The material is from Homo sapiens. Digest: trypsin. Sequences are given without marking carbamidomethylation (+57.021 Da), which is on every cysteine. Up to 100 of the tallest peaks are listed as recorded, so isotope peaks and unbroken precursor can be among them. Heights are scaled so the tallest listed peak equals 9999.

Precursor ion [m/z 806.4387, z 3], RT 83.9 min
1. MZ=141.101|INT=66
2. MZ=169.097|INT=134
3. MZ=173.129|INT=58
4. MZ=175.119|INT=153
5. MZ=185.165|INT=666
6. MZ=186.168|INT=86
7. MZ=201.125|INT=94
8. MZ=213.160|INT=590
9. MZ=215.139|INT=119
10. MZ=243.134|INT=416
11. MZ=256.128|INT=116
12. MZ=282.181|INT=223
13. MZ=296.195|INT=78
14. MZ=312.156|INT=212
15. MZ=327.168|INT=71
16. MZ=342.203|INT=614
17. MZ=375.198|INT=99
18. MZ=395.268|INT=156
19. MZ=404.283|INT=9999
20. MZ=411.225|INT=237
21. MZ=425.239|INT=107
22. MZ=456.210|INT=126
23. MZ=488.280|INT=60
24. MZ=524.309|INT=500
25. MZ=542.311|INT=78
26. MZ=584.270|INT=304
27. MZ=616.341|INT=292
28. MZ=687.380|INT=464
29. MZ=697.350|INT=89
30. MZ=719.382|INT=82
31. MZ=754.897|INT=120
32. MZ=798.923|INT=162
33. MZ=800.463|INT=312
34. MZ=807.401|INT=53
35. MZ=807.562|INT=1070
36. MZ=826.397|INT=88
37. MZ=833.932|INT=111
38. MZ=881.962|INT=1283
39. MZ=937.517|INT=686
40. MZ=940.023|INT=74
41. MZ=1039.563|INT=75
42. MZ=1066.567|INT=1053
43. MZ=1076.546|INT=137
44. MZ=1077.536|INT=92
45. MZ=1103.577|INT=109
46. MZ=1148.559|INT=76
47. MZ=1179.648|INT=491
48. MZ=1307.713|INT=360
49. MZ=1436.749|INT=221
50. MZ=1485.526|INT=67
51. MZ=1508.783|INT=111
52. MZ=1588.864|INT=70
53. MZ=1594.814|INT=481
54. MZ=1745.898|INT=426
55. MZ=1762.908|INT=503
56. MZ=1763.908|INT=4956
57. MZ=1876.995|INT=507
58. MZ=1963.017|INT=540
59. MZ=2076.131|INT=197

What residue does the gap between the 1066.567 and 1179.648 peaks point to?
Gap: 113.081 | Match: leucine or isoleucine (L/I) | Residue mass: 113.084

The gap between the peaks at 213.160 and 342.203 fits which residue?
Subtraction gives 129.043, which matches the residue mass of glutamate (E) (129.043).

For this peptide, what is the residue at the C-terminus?
The residue is arginine (R).

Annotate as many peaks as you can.
y(1) = 175.119, y(3) = 375.198, y(4) = 488.280, y(6) = 616.341, y(7) = 687.380, y(8) = 800.463, y(9) = 937.517, y(10) = 1066.567, y(11) = 1179.648, y(12) = 1307.713, y(13) = 1436.749, y(15) = 1594.814, y(17) = 1762.908, y(17)^2+ = 881.962, y(19) = 1963.017, y(20) = 2076.131, b(2) = 213.160, b(3) = 342.203, y(17)-17 = 1745.898, b(5)-18 = 524.309, a(2) = 185.165, internal-PAS = 256.128, internal-IPA = 282.181, internal-PASA = 327.168, internal-PASAE = 456.210, internal-PASAEQ = 584.270, a(2) isotope = 186.168

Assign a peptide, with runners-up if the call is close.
{"VLELSIPASAEQIQ(+0.98)HLAGAIAER": "98%"}

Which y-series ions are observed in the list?
y1, y3, y4, y6, y7, y8, y9, y10, y11, y12, y13, y15, y17, y19 and y20.

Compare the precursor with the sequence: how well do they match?
The error is -0.8 ppm relative to the theoretical m/z of 806.4393.

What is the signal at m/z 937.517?
It is y(9) at m/z 937.517: the last 9 residues (HLAGAIAER), charge 1+.

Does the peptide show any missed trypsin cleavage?
Count: 0.